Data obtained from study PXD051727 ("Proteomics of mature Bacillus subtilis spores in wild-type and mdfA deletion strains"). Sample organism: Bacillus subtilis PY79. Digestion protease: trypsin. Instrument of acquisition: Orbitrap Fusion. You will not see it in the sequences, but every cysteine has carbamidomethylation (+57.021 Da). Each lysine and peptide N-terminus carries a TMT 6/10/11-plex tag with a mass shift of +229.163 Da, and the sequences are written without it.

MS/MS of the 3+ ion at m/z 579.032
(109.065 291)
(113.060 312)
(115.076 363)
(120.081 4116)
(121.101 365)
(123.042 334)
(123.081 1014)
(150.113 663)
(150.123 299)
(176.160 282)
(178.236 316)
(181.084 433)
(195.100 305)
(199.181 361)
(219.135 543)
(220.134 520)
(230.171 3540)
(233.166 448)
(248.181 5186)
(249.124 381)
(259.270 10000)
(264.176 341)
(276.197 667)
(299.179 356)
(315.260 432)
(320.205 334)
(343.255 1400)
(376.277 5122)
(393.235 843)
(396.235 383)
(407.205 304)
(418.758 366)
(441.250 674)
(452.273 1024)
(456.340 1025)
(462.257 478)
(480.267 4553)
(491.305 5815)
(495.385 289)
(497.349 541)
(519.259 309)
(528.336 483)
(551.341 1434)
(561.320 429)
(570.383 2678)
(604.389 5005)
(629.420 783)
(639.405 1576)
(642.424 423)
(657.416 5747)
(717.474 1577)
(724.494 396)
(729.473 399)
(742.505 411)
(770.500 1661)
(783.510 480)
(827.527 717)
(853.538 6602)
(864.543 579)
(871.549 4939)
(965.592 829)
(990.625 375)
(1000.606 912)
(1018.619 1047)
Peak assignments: 120.081: imm(F); 230.171: cleaved tag; 249.124: int(TF); 315.260: a1; 343.255: b1; 376.277: y1; 456.340: b2; 491.305: y2; 570.383: b3; 604.389: y3; 629.420: a4; 639.405: b4-H2O; 657.416: b4; 717.474: y4; 742.505: a5; 770.500: b5; 853.538: b6-H2O; 864.543: y5; 871.549: b6; 965.592: y6; 990.625: a7; 1000.606: b7-H2O; 1018.619: b7
Proposed sequence: LINSITFLIDK (firm)
Mods: only the fixed ones
Chemical formula: C76[13C]8H141N15[15N]2O21
Cleavages seen: 10 of 10
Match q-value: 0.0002
Protein match: Putative lipoprotein YvcA (yvcA, O06965)
Organism: Bacillus subtilis
Order taken from the database: none